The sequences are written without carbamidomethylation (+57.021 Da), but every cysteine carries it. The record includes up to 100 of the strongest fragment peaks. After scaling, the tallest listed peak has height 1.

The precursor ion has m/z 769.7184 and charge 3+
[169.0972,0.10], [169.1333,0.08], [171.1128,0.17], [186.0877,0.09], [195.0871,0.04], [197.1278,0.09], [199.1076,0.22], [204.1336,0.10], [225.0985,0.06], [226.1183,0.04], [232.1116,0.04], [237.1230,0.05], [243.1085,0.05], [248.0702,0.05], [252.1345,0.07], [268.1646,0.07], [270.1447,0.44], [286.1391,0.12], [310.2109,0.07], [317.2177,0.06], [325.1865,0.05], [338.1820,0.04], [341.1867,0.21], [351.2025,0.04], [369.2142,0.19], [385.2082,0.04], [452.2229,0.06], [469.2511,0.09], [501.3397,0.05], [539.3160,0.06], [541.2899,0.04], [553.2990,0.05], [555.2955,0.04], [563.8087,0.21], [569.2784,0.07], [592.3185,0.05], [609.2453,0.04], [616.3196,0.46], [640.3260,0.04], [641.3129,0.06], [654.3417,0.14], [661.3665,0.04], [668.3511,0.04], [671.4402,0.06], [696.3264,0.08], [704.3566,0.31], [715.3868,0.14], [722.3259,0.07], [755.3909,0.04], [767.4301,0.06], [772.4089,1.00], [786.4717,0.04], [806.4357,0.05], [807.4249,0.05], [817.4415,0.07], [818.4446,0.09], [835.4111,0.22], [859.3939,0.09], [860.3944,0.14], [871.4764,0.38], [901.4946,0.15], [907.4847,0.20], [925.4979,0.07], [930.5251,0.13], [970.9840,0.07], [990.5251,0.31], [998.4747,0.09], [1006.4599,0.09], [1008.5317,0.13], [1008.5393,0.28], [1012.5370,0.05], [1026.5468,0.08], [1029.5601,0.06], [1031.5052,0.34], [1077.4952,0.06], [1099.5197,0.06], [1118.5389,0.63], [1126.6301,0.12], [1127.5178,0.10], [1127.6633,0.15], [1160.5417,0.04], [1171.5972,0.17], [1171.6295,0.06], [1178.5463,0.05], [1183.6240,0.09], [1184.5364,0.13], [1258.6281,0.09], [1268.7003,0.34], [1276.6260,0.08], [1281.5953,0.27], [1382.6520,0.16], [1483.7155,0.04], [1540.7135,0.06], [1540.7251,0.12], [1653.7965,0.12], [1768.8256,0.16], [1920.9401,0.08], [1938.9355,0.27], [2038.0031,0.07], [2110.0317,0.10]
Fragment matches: 204.1336 = y2; 469.2511 = y4; 616.3196 = y5; 715.3868 = y6; 772.4089 = y7; 871.4764 = y8; 1031.5052 = y9; 1118.5389 = y10; 1281.5953 = y11; 1382.6520 = y12; 1540.7251 = y14; 1653.7965 = y15; 1768.8256 = y16; 1938.9355 = y18; 2038.0031 = y19; 199.1076 = b2; 270.1447 = b3; 369.2142 = b4; 539.3160 = b6; 654.3417 = b7; 767.4301 = b8; 925.4979 = b10; 1026.5468 = b11; 1276.6260 = b13; 452.2229 = y4-NH3; 755.3909 = y7-NH3; 1920.9401 = y18-H2O; 252.1345 = b3-H2O; 351.2025 = b4-H2O; 806.4357 = b9-H2O; 907.4847 = b10-H2O; 1008.5393 = b11-H2O; 1171.5972 = b12-H2O; 1258.6281 = b13-H2O; 171.1128 = a2; 169.0972 = internal-PA; 195.0871 = internal-HG; 248.0702 = internal-SC; 268.1646 = internal-PAV; 286.1391 = internal-GID; 325.1865 = internal-PAVG; 385.2082 = internal-VGID; 553.2990 = internal-PAVGID
Ranking:
1. TPAVGIDLGTTYSCVGVFQHGK (very strong, 99%)
Elemental formula: C102H159N27O32S
Theoretical neutral mass: 2306.1365 Da
Error: -1.4 ppm
Explained intensity: 58%
Bond coverage: 16 of 21
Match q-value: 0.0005
From protein: Uncharacterized protein (NEMVEDRAFT_v1g189485, A7SG65)
Residues: 4-25
Species: Nematostella vectensis

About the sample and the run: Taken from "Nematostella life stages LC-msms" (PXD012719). In terms of species, the sample is from Nematostella vectensis. The sample was digested using trypsin. MS/MS acquired on Q Exactive. Fragment m/z values are singly charged equivalents where a charge could be assigned, and as recorded otherwise.